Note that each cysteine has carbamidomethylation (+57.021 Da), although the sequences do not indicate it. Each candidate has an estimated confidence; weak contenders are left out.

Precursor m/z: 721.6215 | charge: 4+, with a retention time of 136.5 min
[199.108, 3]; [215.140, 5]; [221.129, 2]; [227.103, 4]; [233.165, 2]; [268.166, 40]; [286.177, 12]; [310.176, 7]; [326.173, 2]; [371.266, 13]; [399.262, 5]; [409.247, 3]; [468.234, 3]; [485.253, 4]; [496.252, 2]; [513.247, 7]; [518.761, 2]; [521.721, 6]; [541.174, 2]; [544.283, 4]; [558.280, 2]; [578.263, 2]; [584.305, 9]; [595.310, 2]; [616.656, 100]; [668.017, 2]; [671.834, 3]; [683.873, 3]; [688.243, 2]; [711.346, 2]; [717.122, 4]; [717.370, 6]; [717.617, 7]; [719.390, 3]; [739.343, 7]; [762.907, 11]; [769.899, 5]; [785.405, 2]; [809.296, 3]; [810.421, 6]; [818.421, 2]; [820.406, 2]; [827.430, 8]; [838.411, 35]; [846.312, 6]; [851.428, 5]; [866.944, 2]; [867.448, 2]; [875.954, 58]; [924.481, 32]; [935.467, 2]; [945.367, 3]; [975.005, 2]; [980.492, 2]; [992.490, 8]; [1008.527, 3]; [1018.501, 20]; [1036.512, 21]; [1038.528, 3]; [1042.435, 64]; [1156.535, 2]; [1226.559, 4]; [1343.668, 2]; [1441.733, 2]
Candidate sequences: {"LFDHPEVPTPPESASVSRLTQGEVYK": "99%"}
Mods: none; Theoretical neutral mass: 2882.4450 Da; Error: +4.1 ppm; Explained intensity: 65%; Backbone bonds with an ion: 13 of 25; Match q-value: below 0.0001; Taxon: Mus musculus; Order taken from the database: L1-H4, P5-E6, S15-Q21, G22-E23, Y25-K26
Marked peaks:
199.108 → PT internal
215.140 → LT internal
227.103 → PE internal
233.165 → a2+
310.176 → y2+
326.173 → PEV internal
409.247 → y3+
468.234 → b8++
485.253 → a4+
513.247 → b4+
518.761 → b9++
558.280 → b10-H2O++
584.305 → y16+++
595.310 → y5+
616.656 → y17+++
683.873 → y12++
711.346 → a6+
717.122 → prec-H2O++++
717.370 → prec-NH3++++
717.617 → prec-NH3++++ isotope
719.390 → y13++
739.343 → b6+
762.907 → y14++
810.421 → a7+
818.421 → y15-H2O++
820.406 → b7-H2O+
827.430 → y15++
838.411 → b7+
866.944 → y16-H2O++
867.448 → y16-NH3++
875.954 → y16++
924.481 → y17++
935.467 → b8+
975.005 → y18++
1018.501 → b9-H2O+
1036.512 → b9+

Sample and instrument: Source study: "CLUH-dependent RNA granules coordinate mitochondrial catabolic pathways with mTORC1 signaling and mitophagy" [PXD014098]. Sample: Mus musculus. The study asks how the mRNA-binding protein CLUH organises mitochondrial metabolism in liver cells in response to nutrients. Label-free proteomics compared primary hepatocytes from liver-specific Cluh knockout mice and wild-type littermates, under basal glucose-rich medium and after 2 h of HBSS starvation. The sample: material: primary hepatocytes; genotype: liver-specific Cluh knockout. Digest: trypsin. These are HCD spectra acquired on Q Exactive.